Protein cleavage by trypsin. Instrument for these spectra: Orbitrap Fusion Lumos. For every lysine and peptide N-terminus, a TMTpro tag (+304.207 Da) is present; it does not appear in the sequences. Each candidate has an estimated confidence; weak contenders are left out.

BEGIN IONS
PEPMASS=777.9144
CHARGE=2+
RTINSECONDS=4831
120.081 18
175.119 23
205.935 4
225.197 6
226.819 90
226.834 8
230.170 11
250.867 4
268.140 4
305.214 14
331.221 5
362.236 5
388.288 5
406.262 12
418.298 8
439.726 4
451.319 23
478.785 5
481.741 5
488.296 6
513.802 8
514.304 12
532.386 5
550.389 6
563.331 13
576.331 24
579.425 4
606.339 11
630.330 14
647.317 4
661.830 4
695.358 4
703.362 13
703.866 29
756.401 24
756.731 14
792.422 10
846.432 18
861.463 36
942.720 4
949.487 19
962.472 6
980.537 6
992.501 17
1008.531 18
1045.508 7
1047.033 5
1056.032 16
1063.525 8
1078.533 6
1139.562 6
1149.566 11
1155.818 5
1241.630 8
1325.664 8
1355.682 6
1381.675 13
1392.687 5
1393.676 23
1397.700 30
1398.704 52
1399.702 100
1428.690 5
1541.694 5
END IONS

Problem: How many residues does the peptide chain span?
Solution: It contains 10 residues.

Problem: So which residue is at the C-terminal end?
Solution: Arginine (R)

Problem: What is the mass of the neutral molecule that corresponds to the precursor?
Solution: 1553.814 Da; that is (m/z − 1.00728) times 2.

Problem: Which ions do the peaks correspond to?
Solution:
y1 +R	175.119
y4 +FLQ	563.331
y7 +WAE	949.487
y8 +E	1078.533
y9 +A	1149.566
b1 +T	406.262
b3 +AE	606.339
b4 +W	792.422
b6 +AE	992.501
b7 +F	1139.562
imm F	120.081
whole tag	305.214

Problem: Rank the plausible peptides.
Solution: TAEWAEFLQR
Estimated confidence: 0.99

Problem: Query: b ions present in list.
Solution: b1, b3, b4, b6 and b7.

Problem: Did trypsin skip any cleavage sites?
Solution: Count: 0.